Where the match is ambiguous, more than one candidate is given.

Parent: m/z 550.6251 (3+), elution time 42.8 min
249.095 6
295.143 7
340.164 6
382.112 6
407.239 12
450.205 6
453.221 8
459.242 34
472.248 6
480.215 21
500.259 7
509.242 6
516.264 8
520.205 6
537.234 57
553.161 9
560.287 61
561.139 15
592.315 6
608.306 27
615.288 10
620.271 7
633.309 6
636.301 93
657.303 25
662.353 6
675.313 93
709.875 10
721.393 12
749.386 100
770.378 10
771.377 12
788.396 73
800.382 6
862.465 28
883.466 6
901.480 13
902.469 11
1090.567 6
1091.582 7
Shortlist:
* DVQHGVLLLDTFHR | almost certain
Formula: C74H116N22O21 | Bonds covered: 8 of 13
Marked peaks:
- 459.242: y3
- 560.287: y4
- 675.313: y5
- 788.396: y6
- 901.480: y7
- 480.215: b4
- 537.234: b5
- 636.301: b6
- 749.386: b7
- 862.465: b8
- 1090.567: b10
- 657.303: y5-18
- 770.378: y6-18
- 883.466: y7-18
- 709.875: y12-17^2
- 520.205: b5-17
- 509.242: a5
- 608.306: a6
- 721.393: a7
- 407.239: internal-HGVL

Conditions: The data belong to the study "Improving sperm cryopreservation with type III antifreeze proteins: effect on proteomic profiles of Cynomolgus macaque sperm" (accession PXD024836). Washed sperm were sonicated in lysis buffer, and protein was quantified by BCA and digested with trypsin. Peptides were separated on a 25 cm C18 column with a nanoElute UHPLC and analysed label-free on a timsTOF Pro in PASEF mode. Digested with trypsin. Tandem mass spectra were obtained on timsTOF Pro.